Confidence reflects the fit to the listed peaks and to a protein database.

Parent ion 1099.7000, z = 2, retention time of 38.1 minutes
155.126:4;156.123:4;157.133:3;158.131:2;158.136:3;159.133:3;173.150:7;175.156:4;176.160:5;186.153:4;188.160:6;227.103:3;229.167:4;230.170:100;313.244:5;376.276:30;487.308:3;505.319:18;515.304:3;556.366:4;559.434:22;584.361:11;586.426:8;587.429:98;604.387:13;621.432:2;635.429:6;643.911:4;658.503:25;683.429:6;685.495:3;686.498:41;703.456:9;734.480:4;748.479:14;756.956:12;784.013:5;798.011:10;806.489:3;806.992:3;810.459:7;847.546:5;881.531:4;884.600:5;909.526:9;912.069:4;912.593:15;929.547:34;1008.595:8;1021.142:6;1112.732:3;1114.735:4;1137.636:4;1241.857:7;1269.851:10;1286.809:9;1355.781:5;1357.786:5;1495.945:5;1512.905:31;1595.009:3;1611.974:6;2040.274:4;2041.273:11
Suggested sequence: [+229.1629]-K[+229.1629]VPEK[+229.1629]PEVVEK[+229.1629]
Confidence: secure
Matched intensity: 80% | Cleavages seen: 8 of 10 | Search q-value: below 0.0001 | Order not fixed by the main ion series: P3-E4, P6-E7
Peak annotations:
227.103 → int PE
230.170 → tag ion
376.276 → y1
487.308 → y2-H2O
505.319 → y2
559.434 → a1
584.361 → int PEK[+229.1629]
587.429 → b1
604.387 → y3
635.429 → b5++
643.911 → y7++
658.503 → a2
683.429 → int VPEK[+229.1629]
686.498 → b2
703.456 → y4
748.479 → b7++
756.956 → y9++
798.011 → b8++
806.489 → y10++
806.992 → y10++ isotope
810.459 → int PEK[+229.1629]PE
847.546 → b9++
884.600 → a4
909.526 → int PEK[+229.1629]PEV
912.069 → b10++
912.593 → b4
929.547 → y6
1241.857 → a5
1269.851 → b5
1286.809 → y7
1495.945 → b7
1512.905 → y9
1595.009 → b8
1611.974 → y10

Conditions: The biological source of the sample is Mus musculus. Recorded for this sample: material: skeletal muscle. enzyme=trypsin. The experiment used Q Exactive HF as its mass spectrometer.